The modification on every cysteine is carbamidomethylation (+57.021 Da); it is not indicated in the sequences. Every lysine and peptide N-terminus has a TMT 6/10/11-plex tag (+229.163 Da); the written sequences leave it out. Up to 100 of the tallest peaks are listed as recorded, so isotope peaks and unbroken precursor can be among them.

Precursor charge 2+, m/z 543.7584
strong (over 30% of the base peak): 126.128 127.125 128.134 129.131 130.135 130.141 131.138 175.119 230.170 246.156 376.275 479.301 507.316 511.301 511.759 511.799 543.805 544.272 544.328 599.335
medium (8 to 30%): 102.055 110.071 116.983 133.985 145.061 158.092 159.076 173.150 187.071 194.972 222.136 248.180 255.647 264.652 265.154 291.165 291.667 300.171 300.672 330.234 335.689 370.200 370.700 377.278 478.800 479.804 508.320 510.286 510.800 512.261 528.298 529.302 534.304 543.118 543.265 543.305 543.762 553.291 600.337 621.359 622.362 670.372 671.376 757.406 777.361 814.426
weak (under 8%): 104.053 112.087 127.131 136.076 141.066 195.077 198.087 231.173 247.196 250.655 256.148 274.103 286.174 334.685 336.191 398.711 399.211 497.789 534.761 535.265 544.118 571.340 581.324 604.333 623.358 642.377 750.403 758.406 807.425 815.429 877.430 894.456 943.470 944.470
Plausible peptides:
  YEGM[Oxidation]DAR (90%)
Molecular formula: C42[13C]4H72N11[15N]O16S
Calculated monoisotopic mass: 1085.5014 Da
Precursor mass error: +0.7 ppm
Explained intensity: 33%
Cleavages seen: 2 of 6
Source protein: tRNA (guanine-N(1)-)-methyltransferase (trmD, A0ABX6NHV9)
Position in protein: 114-120
Species: Oceanidesulfovibrio marinus
Precursor neutral mass: 1085.502 Da
Order not fixed by the main ion series: Y1-D5
Assignments: y1 = 175.12 | y2 = 246.16 | y1-NH3 = 158.09 | b5-CH4SO = 777.36 | precursor-CH4SO++ = 511.76 | precursor-H2O++ = 534.76 | precursor++ = 543.76 | imm(E) = 102.06 | imm(M) = 104.05 | imm(R-NH3) = 112.09 | imm(Y) = 136.08 | intact tag = 230.17 | reporter = 126.13 | reporter = 127.13 | reporter = 127.13 | reporter = 128.13 | reporter = 129.13 | reporter = 130.14 | reporter = 130.14 | reporter = 131.14 | intact tag isotope = 231.17 | precursor-CH4SO++ isotope = 512.26 | precursor-H2O++ isotope = 535.27

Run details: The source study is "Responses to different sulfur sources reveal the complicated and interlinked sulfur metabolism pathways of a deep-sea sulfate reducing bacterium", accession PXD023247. Organism(s): Oceanidesulfovibrio marinus. Experimental condition: run type: fraction series; strain: CS1; material: cells. The protease used was trypsin. Mass spectrometer Q Exactive Plus, fragmentation HCD.